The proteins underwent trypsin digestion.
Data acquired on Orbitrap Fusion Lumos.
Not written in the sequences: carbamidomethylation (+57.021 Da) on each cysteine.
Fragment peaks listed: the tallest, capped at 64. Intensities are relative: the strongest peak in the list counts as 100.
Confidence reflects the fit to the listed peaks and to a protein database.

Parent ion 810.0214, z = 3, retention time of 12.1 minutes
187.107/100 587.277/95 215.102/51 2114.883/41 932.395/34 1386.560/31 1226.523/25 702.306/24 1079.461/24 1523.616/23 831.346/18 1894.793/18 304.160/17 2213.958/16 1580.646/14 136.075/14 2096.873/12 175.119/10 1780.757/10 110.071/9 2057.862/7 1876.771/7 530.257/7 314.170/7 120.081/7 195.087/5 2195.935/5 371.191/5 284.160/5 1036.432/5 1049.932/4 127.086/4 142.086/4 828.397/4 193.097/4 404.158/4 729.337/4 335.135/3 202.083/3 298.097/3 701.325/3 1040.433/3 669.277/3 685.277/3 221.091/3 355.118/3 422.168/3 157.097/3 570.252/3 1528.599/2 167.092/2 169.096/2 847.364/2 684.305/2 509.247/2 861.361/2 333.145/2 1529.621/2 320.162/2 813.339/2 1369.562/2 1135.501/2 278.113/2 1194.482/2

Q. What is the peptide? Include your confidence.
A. DVVGYNSLGHCFFTEDGPEER
Posterior probability: 99%

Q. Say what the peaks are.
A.
ion	m/z
immonium H	110.071
immonium F	120.081
immonium Y	136.075
VG internal	157.097
GH-CO internal	167.092
y1	175.119
a2	187.107
GY-CO internal	193.097
GH internal	195.087
NS internal	202.083
b2	215.102
GY internal	221.091
YN internal	278.113
HC internal	298.097
y2	304.160
b3	314.170
VGY internal	320.162
GYN internal	335.135
GHC internal	355.118
b4	371.191
GYNS internal	422.168
y4	530.257
y5-NH3	570.252
y5	587.277
y6-NH3	685.277
y6	702.306
y7-H2O	813.339
y7	831.346
y14²⁺	847.364
y8	932.395
y9	1079.461
y10	1226.523
y11	1386.560
y12	1523.616
y13	1580.646
y15	1780.757
y16-H2O	1876.771
y16	1894.793
y17	2057.862
y18-H2O	2096.873
y18	2114.883
y19-H2O	2195.935
y19	2213.958

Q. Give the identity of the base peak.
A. m/z 187.107 is identified as a2, representing the first 2 residues (DV), charge 1+, minus CO.

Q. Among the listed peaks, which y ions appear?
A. y1, y2, y4, y5, y6, y7, y8, y9, y10, y11, y12, y13, y14, y15, y16, y17, y18 and y19.

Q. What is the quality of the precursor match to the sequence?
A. The mass error is -0.6 ppm, as the calculated m/z is 810.0219.

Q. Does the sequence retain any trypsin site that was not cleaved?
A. No missed sites.